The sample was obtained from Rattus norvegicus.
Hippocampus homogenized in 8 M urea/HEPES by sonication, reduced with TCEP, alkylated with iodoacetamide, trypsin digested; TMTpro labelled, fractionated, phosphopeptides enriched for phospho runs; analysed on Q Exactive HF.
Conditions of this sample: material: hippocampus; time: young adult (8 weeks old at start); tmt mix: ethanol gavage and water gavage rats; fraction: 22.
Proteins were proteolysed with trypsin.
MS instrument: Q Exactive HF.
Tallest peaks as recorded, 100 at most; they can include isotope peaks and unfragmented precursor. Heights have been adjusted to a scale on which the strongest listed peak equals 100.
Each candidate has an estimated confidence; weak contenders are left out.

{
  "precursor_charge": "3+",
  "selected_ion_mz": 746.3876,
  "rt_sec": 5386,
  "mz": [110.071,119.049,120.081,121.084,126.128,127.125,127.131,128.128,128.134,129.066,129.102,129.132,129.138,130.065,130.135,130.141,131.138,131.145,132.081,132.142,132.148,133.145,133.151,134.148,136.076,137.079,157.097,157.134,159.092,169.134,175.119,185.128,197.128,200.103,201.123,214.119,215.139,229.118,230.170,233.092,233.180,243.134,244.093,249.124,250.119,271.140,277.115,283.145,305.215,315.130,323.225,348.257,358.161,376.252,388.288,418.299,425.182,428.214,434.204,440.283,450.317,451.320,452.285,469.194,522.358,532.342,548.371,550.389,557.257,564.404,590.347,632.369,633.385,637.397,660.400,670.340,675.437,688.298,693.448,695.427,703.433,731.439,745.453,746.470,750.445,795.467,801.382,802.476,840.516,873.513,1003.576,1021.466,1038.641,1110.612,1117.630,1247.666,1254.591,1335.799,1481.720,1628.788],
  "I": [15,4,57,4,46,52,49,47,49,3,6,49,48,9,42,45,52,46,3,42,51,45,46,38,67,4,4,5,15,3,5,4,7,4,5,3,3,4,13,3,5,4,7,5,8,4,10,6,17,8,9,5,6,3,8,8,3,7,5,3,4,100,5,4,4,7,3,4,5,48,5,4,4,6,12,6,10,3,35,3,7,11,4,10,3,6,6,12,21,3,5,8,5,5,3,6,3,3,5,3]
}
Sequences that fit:
1. IAQDLEMYGVNYFEIK[TMTpro] | 0.99
Formula: C97[13C]7H158N20[15N]2O30S | Calculated monoisotopic mass: 2236.1410 Da | Matched intensity: 80% | Backbone bonds with an ion: 11 of 15 | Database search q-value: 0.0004 | Residues the ladder does not order: I1-A2, Q3-D4, L5-E6, Y8-G9
Explained peaks: Imm-F 120.081, Imm-F M+1 121.084, reporter 126.128, reporter 127.125, reporter 127.131, reporter 128.128, reporter 128.134, int(GV-CO) 129.102, reporter 129.132, reporter 129.138, reporter 130.135, reporter 130.141, reporter 131.138, reporter 131.145, reporter 132.142, reporter 132.148, reporter 133.145, reporter 133.151, reporter 134.148, Imm-Y 136.076, Imm-Y M+1 137.079, int(GV) 157.097, a2 157.134, b2 185.128, int(AQ) 200.103, int(DL-CO) 201.123, int(VN) 214.119, int(LE-CO) 215.139, int(DL) 229.118, int(LE) 243.134, int(QD) 244.093, int(GVN) 271.140, intact tag 305.215, int(AQD) 315.130, int(DLE) 358.161, int(NYF) 425.182, b4 428.214, int(YGVN) 434.204, y1 451.320, y2 564.404, b6 670.340, y3-H2O 675.437, y3 693.448, b7 801.382, y4 840.516, y5 1003.576, b9 1021.466, y6 1117.630